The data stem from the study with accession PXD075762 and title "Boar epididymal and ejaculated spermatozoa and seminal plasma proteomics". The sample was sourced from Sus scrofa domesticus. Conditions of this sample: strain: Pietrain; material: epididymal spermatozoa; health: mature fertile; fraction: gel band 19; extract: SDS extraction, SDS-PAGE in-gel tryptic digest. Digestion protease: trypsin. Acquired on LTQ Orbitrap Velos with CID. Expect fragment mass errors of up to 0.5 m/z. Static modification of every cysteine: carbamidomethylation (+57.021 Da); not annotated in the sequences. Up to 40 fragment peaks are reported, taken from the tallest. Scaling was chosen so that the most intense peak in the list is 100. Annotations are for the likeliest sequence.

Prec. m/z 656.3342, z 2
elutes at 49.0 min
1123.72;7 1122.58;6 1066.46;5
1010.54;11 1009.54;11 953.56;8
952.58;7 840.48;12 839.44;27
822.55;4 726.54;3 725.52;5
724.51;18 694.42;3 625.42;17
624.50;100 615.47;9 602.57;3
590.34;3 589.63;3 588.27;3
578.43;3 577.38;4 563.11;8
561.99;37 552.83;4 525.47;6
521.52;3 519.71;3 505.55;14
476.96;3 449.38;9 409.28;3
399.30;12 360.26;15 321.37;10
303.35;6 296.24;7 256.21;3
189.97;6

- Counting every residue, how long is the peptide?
  A total of 11 residues.

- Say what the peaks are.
  y3 321.37 | y4 449.38 | y5 577.38 | y6 724.51 | y7 839.44 | y8 952.58 | y8++ 476.96 | y9 1009.54 | y9++ 505.55 | y10 1122.58 | y10++ 561.99 | b1 189.97 | b3 360.26 | b5 588.27 | y7-NH3 822.55 | y6 isotope 725.52 | y7 isotope 840.48

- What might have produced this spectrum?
  [Acetyl]-M[Oxidation]LGIDFQKSSK, high

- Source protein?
  Cytochrome c oxidase subunit (COX6B2, A0A8D0ZCX2), residues 1 to 11.

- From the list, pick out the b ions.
  b1, b3 and b5.